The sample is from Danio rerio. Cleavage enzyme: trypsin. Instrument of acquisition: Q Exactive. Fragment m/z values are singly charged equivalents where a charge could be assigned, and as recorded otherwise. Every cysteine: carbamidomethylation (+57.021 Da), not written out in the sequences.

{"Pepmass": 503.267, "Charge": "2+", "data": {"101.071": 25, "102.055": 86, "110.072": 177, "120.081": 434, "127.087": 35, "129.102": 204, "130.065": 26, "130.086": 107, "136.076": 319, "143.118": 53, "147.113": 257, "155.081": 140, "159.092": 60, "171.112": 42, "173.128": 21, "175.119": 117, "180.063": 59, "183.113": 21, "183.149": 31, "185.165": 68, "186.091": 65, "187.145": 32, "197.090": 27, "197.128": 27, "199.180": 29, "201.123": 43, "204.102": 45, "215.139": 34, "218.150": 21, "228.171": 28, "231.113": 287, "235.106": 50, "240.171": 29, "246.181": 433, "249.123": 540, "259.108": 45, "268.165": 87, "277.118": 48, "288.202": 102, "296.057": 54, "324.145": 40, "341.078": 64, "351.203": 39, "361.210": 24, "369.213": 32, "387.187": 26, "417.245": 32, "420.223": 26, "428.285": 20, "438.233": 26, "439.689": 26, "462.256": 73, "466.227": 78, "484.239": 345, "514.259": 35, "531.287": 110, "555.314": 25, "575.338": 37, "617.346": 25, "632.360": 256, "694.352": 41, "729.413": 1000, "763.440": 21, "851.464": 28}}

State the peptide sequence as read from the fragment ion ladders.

The precursor is at m/z 503.267, its charge is 2+, and its neutral mass is 1004.519 Da.

y ions in order from the C-terminus, measured from water plus a proton (19.018):
y1 147.113: +128.095 = K
y2 246.181: +99.068 = V
y3 361.210: +115.029 = D
y4 462.256: +101.046 = T
y5 575.338: +113.082 = L/I
y6 632.360: +57.022 = G
y7 729.413: +97.053 = P
MH+ - last y ion: 276.11 = a gap (could be E + F, in either order)

Together the steps give (276.11 Da)PGLTDVK, with each open stretch written as its mass. L = Leu or Ile.

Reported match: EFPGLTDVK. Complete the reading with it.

EF weighs 276.111, for the gap of 276.11.
Whole peptide: calculated 1004.518 Da, measured 1004.519.

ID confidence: 99%
Labelled peaks: 147.113 (y1); 246.181 (y2); 361.210 (y3); 462.256 (y4); 575.338 (y5); 632.360 (y6); 729.413 (y7); 277.118 (b2); 129.102 (y1-H2O); 130.086 (y1-NH3); 228.171 (y2-H2O); 259.108 (b2-H2O); 102.055 (a1); 249.123 (a2); 127.087 (int. PG-CO); 143.118 (int. GL-CO); 155.081 (int. PG); 171.112 (int. GL); 187.145 (int. LT-CO); 197.128 (int. LT-H2O); 215.139 (int. LT); 268.165 (int. PGL); 369.213 (int. PGLT); 387.187 (int. GLTD); 484.239 (int. PGLTD); 120.081 (immonium F)